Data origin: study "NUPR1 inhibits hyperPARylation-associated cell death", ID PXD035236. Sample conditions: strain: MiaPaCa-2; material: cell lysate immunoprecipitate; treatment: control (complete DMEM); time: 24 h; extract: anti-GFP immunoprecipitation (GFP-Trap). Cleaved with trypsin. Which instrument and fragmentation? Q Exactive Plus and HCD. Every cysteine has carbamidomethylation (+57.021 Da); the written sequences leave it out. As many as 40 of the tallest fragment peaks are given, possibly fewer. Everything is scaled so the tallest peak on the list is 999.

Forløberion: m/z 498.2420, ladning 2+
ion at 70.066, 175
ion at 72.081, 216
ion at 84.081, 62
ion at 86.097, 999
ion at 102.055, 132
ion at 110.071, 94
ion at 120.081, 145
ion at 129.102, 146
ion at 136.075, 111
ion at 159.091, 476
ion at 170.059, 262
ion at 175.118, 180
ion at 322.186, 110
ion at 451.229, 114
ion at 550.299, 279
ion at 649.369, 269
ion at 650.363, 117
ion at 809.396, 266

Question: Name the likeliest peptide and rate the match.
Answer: WCVVFER - 99%

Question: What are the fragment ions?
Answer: 72.081 is imm V; 102.055 is imm E; 120.081 is imm F; 159.091 is imm W; 175.118 is y1; 451.229 is y3; 550.299 is y4; 649.369 is y5; 809.396 is y6

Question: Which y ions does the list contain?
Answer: y1, y3, y4, y5 and y6.

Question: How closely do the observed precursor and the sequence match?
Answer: theoretical_mz=498.2420; error=0.0 ppm.

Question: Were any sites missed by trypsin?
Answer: Missed sites: 0.